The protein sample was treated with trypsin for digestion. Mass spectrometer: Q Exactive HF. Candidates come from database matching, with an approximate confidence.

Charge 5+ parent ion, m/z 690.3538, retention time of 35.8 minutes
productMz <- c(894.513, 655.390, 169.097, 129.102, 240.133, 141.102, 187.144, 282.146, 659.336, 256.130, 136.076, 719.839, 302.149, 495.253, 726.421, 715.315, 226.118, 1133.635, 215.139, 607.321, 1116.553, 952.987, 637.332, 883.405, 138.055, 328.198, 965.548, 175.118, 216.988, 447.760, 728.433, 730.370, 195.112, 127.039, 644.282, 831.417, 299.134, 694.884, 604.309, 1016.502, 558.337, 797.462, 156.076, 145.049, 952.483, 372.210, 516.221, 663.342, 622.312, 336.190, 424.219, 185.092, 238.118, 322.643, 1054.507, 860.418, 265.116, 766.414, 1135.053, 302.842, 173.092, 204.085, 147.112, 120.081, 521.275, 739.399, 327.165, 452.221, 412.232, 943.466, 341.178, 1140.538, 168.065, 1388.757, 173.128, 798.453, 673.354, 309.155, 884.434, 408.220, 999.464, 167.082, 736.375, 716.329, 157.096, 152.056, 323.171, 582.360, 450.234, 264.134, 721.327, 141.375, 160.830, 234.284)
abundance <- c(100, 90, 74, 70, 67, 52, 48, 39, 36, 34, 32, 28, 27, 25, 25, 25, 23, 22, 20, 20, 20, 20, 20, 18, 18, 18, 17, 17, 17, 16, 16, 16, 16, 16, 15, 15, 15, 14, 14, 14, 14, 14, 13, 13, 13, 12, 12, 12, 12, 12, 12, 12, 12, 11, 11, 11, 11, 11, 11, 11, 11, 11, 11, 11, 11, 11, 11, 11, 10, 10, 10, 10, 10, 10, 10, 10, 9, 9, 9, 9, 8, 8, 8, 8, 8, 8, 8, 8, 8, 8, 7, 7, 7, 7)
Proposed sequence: M[Oxidation]RPDQAPAKEPSNPPSPAATPASPAAPAAPASRPK
Certainty: good
Also possible: -
PTMs: oxidation on M1
Formula: C148H239N45O48S
Error: -1.1 ppm
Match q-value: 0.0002
Protein: Probable RNA-binding protein sce3 (ALT_3464, A0AAN4T9I1)
Observed mass: 3446.733 Da
Fragment ions: 147.112 (y1); 558.337 (y5); 655.390 (y6); 328.198 (y6^2+); 726.421 (y7); 797.462 (y8); 894.513 (y9); 447.760 (y9^2+); 965.548 (y10); 1133.635 (y12); 1388.757 (y15); 694.884 (y15^2+); 516.221 (b4); 644.282 (b5); 322.643 (b5^2+); 715.315 (b6); 883.405 (b8); 1140.538 (b10); 719.839 (b13^2+); 860.418 (b16^2+); 884.434 (b27^3+); 129.102 (y1-18); 452.221 (b4-64); 238.118 (int SPA-18); 240.133 (int APA); 256.130 (int SPA); 264.134 (int PPS-18); 282.146 (int PPS); 299.134 (int PSN); 309.155 (int NPP); 327.165 (int SPAA); 341.178 (int PAAT); 408.220 (int PAAPA); 424.219 (int PSPAA); 450.234 (int PPSPA); 495.253 (int PASPAA)